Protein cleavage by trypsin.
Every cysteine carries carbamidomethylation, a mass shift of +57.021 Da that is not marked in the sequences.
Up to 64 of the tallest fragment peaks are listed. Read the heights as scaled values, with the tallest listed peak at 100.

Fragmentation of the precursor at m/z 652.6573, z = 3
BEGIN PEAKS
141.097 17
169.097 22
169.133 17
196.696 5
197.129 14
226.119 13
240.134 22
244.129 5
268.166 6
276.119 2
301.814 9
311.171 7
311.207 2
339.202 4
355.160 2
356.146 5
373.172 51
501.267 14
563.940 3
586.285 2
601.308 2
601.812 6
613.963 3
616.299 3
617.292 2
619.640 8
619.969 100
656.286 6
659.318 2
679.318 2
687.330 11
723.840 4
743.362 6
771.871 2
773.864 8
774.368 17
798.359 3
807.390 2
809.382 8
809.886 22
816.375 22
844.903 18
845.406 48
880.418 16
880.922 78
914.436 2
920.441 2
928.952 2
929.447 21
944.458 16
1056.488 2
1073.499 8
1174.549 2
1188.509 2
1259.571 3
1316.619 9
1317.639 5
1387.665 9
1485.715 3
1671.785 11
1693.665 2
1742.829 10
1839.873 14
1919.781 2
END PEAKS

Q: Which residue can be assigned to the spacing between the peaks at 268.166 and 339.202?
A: Observed difference: 71.036. Matching residue: alanine (A). Residue mass: 71.037.

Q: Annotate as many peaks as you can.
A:
mz,ion
169.133,a2+
197.129,b2+
226.119,internal-AAT-H2O
240.134,internal-PAA
244.129,internal-AAT
268.166,b3+
276.119,y2+
311.171,internal-PAAA
311.207,a4+
339.202,b4+
355.160,y3-H2O+
356.146,y3-NH3+
373.172,y3+
501.267,y4+
601.308,y10++
616.299,y5+
687.330,y6+
773.864,y13++
798.359,y7-H2O+
809.382,y14++
816.375,y7+
844.903,y15++
880.418,y16++
920.441,y17-NH3++
928.952,y17++
944.458,y8+
1056.488,y9-NH3+
1073.499,y9+
1316.619,y11+
1671.785,y15-NH3+
1742.829,y16-NH3+
1839.873,y17-NH3+

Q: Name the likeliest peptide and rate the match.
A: VPAAATEDKEKEADKPQE
Confidence in the match: 0.99

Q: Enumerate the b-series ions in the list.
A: b2, b3 and b4.

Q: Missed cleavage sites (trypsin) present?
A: Total missed: 2 (after K9 and K11).

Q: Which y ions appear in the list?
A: y2, y3, y4, y5, y6, y7, y8, y9, y10, y11, y13, y14, y15, y16 and y17.